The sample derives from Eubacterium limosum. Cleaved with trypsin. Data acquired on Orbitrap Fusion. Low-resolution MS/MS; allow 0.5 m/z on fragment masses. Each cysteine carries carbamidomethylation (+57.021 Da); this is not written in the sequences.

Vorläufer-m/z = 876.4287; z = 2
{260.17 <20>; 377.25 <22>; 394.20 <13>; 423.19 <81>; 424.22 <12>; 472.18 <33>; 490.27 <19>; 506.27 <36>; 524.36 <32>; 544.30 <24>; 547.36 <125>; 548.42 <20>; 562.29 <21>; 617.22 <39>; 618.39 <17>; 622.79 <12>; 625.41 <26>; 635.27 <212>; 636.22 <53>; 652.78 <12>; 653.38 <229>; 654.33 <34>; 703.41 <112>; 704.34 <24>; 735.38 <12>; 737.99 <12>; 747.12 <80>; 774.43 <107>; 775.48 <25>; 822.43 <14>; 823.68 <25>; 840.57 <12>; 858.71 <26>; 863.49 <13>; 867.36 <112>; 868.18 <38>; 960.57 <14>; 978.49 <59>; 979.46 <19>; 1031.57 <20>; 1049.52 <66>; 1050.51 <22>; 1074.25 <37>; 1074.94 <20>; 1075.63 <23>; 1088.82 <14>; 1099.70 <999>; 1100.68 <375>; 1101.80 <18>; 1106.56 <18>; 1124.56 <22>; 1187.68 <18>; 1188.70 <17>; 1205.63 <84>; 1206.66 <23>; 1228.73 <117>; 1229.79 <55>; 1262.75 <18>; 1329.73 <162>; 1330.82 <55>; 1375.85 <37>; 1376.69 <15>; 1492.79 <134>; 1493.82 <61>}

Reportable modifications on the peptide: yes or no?
Negative.

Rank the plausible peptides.
CVYTEPEVAGVGLTEK
Estimated probability: 99%
Next best: none

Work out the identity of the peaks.
260.17: b2 | 377.25: y3 | 423.19: b3 | 424.22: b3 isotope | 506.27: b4-H2O | 524.36: b4 | 547.36: y5 | 548.42: y5 isotope | 625.41: a5 | 635.27: b5-H2O | 636.22: b5-H2O isotope | 653.38: b5 | 654.33: b5 isotope | 703.41: y7 | 704.34: y7 isotope | 747.12: y14++ | 774.43: y8 | 775.48: y8 isotope | 867.36: precursor-H2O++ | 978.49: b8 | 979.46: b8 isotope | 1031.57: b9-H2O | 1049.52: b9 | 1050.51: b9 isotope | 1099.70: y11 | 1100.68: y11 isotope | 1106.56: b10 | 1205.63: b11 | 1206.66: b11 isotope | 1228.73: y12 | 1229.79: y12 isotope | 1329.73: y13 | 1330.82: y13 isotope | 1375.85: b13 | 1376.69: b13 isotope | 1492.79: y14 | 1493.82: y14 isotope

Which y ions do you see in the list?
y3, y5, y7, y8, y11, y12, y13 and y14.

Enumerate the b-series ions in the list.
b2, b3, b4, b5, b8, b9, b10, b11 and b13.

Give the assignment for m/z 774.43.
The peak at m/z 774.43 is y8: the last 8 residues (AGVGLTEK), charge 1+.